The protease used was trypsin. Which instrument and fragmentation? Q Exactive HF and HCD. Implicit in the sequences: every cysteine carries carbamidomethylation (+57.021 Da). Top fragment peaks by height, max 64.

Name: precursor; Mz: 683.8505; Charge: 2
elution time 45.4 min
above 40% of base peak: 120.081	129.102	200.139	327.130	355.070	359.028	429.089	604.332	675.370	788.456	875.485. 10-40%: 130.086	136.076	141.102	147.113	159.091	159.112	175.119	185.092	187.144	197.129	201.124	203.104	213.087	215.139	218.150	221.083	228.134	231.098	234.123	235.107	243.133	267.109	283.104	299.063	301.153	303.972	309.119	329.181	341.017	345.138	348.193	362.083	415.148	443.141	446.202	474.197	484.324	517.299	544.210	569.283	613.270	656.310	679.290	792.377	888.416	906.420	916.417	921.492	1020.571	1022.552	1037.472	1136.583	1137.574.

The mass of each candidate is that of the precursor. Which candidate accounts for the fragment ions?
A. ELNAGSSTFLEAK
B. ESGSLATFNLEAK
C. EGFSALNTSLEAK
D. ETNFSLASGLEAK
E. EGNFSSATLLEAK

Candidate D. b and y ion matches: 3 for A, 2 for B, 3 for C, 11 for D and 2 for E.

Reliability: 0.99
Peak identities:
- imm(F), 120.081
- y1-H2O, 129.102
- y1-NH3, 130.086
- y1, 147.113
- y2-H2O, 200.139
- y2-NH3, 201.124
- a2, 203.104
- b2-H2O, 213.087
- y2, 218.150
- b2, 231.098
- b3-H2O, 327.130
- y3-H2O, 329.181
- b3, 345.138
- int(FSL), 348.193
- b4-H2O, 474.197
- y5, 517.299
- y6, 604.332
- y7, 675.370
- y8, 788.456
- y9, 875.485
- y10, 1022.552
- y11, 1136.583